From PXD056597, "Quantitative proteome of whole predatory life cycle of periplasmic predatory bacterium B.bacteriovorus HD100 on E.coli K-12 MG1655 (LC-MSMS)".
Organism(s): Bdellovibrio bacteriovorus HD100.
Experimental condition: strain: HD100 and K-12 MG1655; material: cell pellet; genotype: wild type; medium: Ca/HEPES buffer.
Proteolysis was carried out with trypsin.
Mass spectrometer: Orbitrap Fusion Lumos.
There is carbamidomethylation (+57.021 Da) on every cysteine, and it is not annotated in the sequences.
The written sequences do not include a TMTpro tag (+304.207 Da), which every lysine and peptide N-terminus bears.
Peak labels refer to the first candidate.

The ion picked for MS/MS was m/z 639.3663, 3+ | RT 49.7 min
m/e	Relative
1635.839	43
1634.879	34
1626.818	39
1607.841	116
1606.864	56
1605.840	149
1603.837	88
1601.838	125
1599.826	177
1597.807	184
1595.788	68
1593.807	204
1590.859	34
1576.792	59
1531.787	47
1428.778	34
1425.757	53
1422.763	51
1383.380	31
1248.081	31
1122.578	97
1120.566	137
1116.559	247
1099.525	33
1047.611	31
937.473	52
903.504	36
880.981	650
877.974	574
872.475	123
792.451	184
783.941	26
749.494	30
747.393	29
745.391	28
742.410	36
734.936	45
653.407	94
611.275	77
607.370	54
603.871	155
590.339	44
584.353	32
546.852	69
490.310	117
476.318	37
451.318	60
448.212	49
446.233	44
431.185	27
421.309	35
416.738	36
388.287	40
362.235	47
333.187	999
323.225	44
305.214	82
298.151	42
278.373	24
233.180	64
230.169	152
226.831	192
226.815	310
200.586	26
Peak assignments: 333.187 y3 | 448.212 y4 | 611.275 y5 | 937.473 y8 | 742.410 y10^2 | 362.235 b1 | 490.310 b4^2 | 546.852 b5^2 | 603.871 b6^2 | 653.407 b7^2 | 734.936 b8^2 | 792.451 b9^2 | 431.185 y4-NH3 | 783.941 b9-NH3^2 | 305.214 whole tag
Best match: GANKLNVYDGTR
Confidence: 99%
PTMs: only the fixed ones
Molecular formula: C71[13C]14H140N20[15N]4O25
Calculated monoisotopic mass: 1915.0773 Da
Backbone bonds with an ion: 8 of 11
Source protein: Cis/trans isomerase (cti, Q6MMH8)
Residues: 91-102
Protein's organism: Bdellovibrio bacteriovorus
Neutral mass: 1915.077 Da
Order taken from the database: N3-K4, G10-R12